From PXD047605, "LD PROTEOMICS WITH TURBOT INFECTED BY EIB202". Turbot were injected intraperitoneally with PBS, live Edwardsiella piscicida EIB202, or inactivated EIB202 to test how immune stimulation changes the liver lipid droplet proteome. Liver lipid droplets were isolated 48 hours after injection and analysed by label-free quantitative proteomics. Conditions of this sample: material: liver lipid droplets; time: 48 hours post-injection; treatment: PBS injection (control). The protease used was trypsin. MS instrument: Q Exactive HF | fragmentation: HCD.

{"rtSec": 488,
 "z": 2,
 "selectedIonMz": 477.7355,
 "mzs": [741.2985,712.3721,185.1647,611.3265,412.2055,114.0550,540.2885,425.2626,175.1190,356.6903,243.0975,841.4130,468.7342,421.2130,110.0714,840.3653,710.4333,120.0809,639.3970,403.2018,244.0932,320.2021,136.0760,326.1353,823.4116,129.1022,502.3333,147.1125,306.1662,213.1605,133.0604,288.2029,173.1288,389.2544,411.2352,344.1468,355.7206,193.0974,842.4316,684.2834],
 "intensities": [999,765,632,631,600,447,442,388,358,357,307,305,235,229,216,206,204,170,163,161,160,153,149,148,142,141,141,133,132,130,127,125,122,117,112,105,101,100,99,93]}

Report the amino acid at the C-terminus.
Arginine (R)

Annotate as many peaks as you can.
m/z 175.1190: y1
m/z 288.2029: y2
m/z 425.2626: y3
m/z 540.2885: y4
m/z 611.3265: y5
m/z 306.1662: y5^2
m/z 712.3721: y6
m/z 356.6903: y6^2
m/z 841.4130: y7
m/z 421.2130: y7^2
m/z 114.0550: b1
m/z 243.0975: b2
m/z 344.1468: b3
m/z 823.4116: y7-H2O
m/z 412.2055: y7-H2O^2
m/z 326.1353: b3-H2O
m/z 468.7342: precursor-H2O^2
m/z 110.0714: immonium H

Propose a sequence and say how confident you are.
[Acetyl]-AETADHIR (very strong)

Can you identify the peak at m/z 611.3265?
m/z 611.3265 is y5: the last 5 residues (ADHIR), charge 1+.

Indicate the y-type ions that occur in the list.
y1, y2, y3, y4, y5, y6 and y7.